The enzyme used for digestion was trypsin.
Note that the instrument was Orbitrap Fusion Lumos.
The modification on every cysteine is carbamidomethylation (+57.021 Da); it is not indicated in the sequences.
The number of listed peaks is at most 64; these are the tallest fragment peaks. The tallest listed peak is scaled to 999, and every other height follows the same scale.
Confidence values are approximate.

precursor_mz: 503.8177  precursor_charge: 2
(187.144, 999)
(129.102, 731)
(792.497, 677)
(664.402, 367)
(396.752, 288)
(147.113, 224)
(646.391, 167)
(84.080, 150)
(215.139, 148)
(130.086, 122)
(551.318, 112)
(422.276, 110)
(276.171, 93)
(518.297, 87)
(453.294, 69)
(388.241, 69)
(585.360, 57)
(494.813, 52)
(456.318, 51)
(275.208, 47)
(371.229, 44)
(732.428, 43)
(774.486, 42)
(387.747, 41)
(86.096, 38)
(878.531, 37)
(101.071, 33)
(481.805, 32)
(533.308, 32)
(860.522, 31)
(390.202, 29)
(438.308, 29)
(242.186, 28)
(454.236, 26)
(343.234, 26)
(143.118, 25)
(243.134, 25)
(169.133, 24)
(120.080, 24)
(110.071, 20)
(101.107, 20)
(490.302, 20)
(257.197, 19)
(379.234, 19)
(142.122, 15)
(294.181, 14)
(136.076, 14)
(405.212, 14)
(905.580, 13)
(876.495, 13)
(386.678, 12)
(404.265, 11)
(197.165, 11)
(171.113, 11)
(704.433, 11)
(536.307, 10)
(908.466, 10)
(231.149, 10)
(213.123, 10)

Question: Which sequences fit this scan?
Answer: TIKLEFKK, 99%

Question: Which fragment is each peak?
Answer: 147.113 -> y1, 275.208 -> y2, 422.276 -> y3, 551.318 -> y4, 664.402 -> y5, 792.497 -> y6, 396.752 -> y6 2+, 905.580 -> y7, 453.294 -> y7 2+, 215.139 -> b2, 343.234 -> b3, 456.318 -> b4, 585.360 -> b5, 732.428 -> b6, 860.522 -> b7, 129.102 -> y1-H2O, 130.086 -> y1-NH3, 257.197 -> y2-H2O, 404.265 -> y3-H2O, 533.308 -> y4-H2O, 646.391 -> y5-H2O, 774.486 -> y6-H2O, 387.747 -> y6-H2O 2+, 388.241 -> y6-NH3 2+, 438.308 -> b4-H2O, 187.144 -> a2, 704.433 -> a6, 494.813 -> precursor-H2O 2+, 242.186 -> IK internal, 243.134 -> LE internal, 276.171 -> FK internal, 371.229 -> KLE internal, 390.202 -> LEF internal, 405.212 -> EFK internal, 518.297 -> KLEF internal, 84.080 -> imm. K-NH3, 86.096 -> imm. L/I, 101.107 -> imm. K, 120.080 -> imm. F